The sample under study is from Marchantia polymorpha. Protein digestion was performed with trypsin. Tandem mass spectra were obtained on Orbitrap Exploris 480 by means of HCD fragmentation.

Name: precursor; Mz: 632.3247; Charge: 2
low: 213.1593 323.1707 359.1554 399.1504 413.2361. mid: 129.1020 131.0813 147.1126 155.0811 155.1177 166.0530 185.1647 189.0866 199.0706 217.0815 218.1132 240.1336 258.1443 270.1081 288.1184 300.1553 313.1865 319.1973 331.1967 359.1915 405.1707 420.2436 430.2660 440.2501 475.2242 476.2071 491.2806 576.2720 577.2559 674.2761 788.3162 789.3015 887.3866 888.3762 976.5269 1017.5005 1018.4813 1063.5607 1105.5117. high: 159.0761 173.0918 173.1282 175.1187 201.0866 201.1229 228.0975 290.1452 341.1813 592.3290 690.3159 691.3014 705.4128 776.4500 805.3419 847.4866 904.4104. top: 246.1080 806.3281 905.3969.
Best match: AESEAALTATTAK (very high, 99%)
PTMs: none
Theoretical neutral mass: 1262.6354 Da
Precursor mass error: -0.4 ppm
Share of listed intensity explained: 23%
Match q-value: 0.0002
Cleavage: one end was not made by the enzyme
Residues the ladder does not order: A1-E2, T11-A12
Assigned peaks: y1-H2O 129.1020; y1 147.1126; a2 173.0918; b2 201.0866; y2-NH3 201.1229; b3-H2O 270.1081; b3 288.1184; y3 319.1973; internal SEAA 359.1554; b4-H2O 399.1504; y4 420.2436; y5 491.2806; y6 592.3290; y7 705.4128; y8 776.4500; y9 847.4866; y10 976.5269; y11 1063.5607